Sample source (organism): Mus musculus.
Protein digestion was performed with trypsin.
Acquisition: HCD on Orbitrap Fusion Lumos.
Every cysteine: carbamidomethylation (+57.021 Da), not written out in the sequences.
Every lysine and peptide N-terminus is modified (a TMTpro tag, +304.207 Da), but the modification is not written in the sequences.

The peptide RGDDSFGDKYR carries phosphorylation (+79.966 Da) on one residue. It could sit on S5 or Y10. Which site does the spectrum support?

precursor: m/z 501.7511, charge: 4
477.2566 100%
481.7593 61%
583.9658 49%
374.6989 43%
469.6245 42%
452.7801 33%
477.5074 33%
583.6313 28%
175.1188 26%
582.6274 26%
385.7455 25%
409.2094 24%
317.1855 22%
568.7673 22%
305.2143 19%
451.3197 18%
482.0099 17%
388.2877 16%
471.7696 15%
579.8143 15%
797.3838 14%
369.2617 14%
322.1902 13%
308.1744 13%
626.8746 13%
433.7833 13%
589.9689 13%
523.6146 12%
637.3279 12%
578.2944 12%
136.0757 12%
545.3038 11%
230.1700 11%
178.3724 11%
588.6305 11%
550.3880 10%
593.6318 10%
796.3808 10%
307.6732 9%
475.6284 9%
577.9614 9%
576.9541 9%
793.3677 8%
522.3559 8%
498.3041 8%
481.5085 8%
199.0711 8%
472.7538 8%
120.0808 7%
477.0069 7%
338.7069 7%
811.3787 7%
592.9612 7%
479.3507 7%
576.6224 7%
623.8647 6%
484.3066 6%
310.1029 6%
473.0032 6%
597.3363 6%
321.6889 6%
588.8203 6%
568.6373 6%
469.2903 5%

Modification at S5 explains y3²⁺ at 385.7455, y5²⁺ at 471.7696 and y6²⁺ at 545.3038; modification at Y10 does not. The modification is assigned to S5: RGDDS(ph)FGDKYR.

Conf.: very high, 99%
Peak labels: 477.2566: parent-H3PO4⁴⁺; 374.6989: b4²⁺; 477.5074: parent-H3PO4⁴⁺+i; 175.1188: y1; 385.7455: y3²⁺; 409.2094: b5-H3PO4²⁺; 317.1855: b3²⁺; 568.7673: b8-H3PO4²⁺; 305.2143: whole tag; 471.7696: y5²⁺; 579.8143: y7-H3PO4²⁺; 637.3279: y8-H3PO4²⁺; 136.0757: imm Y; 545.3038: y6²⁺; 120.0808: imm F